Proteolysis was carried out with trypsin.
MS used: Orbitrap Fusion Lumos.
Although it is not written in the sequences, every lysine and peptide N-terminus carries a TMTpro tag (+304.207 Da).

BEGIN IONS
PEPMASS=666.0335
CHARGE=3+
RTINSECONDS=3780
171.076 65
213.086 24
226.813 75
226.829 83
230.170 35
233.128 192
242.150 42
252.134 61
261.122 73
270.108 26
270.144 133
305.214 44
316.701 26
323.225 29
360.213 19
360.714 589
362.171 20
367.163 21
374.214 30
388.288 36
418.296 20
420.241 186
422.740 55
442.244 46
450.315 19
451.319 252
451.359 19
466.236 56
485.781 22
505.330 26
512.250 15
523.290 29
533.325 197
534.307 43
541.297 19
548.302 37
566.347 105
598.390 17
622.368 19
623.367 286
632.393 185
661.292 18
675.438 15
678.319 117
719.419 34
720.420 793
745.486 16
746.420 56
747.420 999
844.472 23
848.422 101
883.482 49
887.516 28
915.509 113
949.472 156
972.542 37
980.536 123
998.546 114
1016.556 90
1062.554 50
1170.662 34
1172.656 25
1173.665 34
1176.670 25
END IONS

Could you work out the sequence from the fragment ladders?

The precursor ion (m/z 666.0335, charge 3+) has a neutral mass of 1995.079 Da.

For the y series, read from the C-terminus and start from water plus a proton (19.018):
y1 451.319: +432.301 = K(+304.21)
y2 566.347: +115.028 = D
y3 623.367: +57.020 = G
y4 720.420: +97.053 = P
y5 883.482: +163.062 = Y
y6 980.536: +97.054 = P
From the last y ion to the whole peptide (MH+): 1015.55 = a gap of unknown composition

b ions: N-terminus first, starting mass one proton (1.007):
b1 420.241: +419.234 = D with the terminal +304.21
b2 533.325: +113.084 = L/I
b3 632.393: +99.068 = V
b4 747.420: +115.027 = D
b5 844.472: +97.052 = P
b6 915.509: +71.037 = A
b7 1016.556: +101.047 = T

For the matched peptide, DIVDPATPYPGDK, the calculated mass is 1995.081 Da. Caveat: nothing in these steps tells L from I.

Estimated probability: 0.99
Fragment ions:
| m/z | ion |
|---|---|
| 213.086 | internal DP |
| 233.128 | internal PY-CO |
| 252.134 | internal PAT-H2O |
| 261.122 | internal PY |
| 270.108 | internal PGD |
| 270.144 | internal PAT |
| 305.214 | cleaved tag |
| 360.714 | y_4++ |
| 362.171 | internal TPY |
| 420.241 | b_1 |
| 442.244 | y_5++ |
| 451.319 | y_1 |
| 505.330 | a_2 |
| 533.325 | b_2 |
| 541.297 | y_7++ |
| 566.347 | y_2 |
| 623.367 | y_3 |
| 632.393 | b_3 |
| 720.420 | y_4 |
| 747.420 | b_4 |
| 844.472 | b_5 |
| 883.482 | y_5 |
| 887.516 | a_6 |
| 915.509 | b_6 |
| 980.536 | y_6 |
| 998.546 | b_7-H2O |
| 1016.556 | b_7 |